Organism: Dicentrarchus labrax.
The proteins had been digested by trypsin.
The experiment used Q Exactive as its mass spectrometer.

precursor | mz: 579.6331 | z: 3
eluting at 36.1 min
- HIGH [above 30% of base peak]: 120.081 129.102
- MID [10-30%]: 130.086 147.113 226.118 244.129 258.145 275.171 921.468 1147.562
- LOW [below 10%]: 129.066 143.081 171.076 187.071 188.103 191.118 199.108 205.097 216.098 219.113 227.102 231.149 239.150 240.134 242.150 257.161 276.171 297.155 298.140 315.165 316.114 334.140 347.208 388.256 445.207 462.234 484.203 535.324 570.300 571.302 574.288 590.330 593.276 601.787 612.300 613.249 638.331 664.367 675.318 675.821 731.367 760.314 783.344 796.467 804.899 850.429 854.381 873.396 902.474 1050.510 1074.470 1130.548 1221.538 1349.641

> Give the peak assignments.
- 120.081: immonium F
- 129.066: internal AG
- 129.102: y1-H2O
- 130.086: y1-NH3
- 147.113: y1
- 187.071: internal AD
- 191.118: internal FA-CO
- 199.108: internal PE-CO
- 219.113: internal FA
- 227.102: internal PE
- 242.150: internal IQ
- 244.129: internal DK
- 257.161: y2-H2O
- 258.145: y2-NH3
- 275.171: y2
- 276.171: b2
- 298.140: internal PEA
- 315.165: internal ADK
- 316.114: internal GEE
- 334.140: internal FAD
- 347.208: b3
- 388.256: y3
- 445.207: b4-NH3
- 462.234: b4
- 484.203: internal PEAGE
- 535.324: y4
- 574.288: y10^2+
- 590.330: b5
- 593.276: b11-NH3^2+
- 601.787: b11^2+
- 613.249: internal PEAGEE
- 638.331: y11^2+
- 664.367: y5
- 675.318: b12^2+
- 675.821: b12^2+ iso1
- 731.367: y13^2+
- 804.899: y14^2+
- 850.429: y7
- 921.468: y8
- 1050.510: y9
- 1147.562: y10
- 1349.641: b12

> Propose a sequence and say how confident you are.
1) KFADKPEAGEEFIQK	99%

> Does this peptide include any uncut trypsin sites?
1 left uncut: after K1.